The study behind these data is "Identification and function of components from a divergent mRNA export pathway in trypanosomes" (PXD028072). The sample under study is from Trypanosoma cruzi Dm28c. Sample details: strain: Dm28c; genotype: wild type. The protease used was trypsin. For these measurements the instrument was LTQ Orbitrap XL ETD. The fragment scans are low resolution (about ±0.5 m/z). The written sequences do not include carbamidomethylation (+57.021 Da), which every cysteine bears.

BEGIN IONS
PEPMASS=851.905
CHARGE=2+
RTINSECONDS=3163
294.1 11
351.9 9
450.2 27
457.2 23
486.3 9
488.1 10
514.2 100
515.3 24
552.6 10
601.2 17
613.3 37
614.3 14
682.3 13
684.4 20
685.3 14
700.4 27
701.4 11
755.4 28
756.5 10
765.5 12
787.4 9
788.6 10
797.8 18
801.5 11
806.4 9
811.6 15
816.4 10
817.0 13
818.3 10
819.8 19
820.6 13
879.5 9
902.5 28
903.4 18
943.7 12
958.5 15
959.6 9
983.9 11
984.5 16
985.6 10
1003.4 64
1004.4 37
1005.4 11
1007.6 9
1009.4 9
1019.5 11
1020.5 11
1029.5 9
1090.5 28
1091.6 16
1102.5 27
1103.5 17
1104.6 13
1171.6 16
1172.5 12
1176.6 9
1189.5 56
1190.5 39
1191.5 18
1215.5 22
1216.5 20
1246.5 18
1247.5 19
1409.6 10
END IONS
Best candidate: DASDVLVTM(ox)AAVGYM(ox)K
Confidence in the match: near certain
Modified residues: oxidation on M9 and oxidation on M15 | Monoisotopic mass: 1701.7954 Da | Matched intensity: 67% | Bonds covered: 10 of 15 | Organism: Trypanosoma cruzi | Precursor neutral mass: 1701.795 Da
Peaks accounted for: {"y2": 294.1, "y3": 457.2, "b5": 488.1, "y4": 514.2, "y4 13C": 515.3, "b6": 601.2, "y5": 613.3, "y5 13C": 614.3, "b7-H2O": 682.3, "y6": 684.4, "b7": 700.4, "b7 13C": 701.4, "y7": 755.4, "y7 13C": 756.5, "b8": 801.5, "y8": 902.5, "y8 13C": 903.4, "y9": 1003.4, "y9 13C": 1004.4, "b10": 1019.5, "b11": 1090.5, "b11 13C": 1091.6, "y10": 1102.5, "y10 13C": 1103.5, "b12-H2O": 1171.6, "b12-H2O 13C": 1172.5, "b12": 1189.5, "b12 13C": 1190.5, "y11": 1215.5, "y11 13C": 1216.5, "b13": 1246.5, "b14": 1409.6}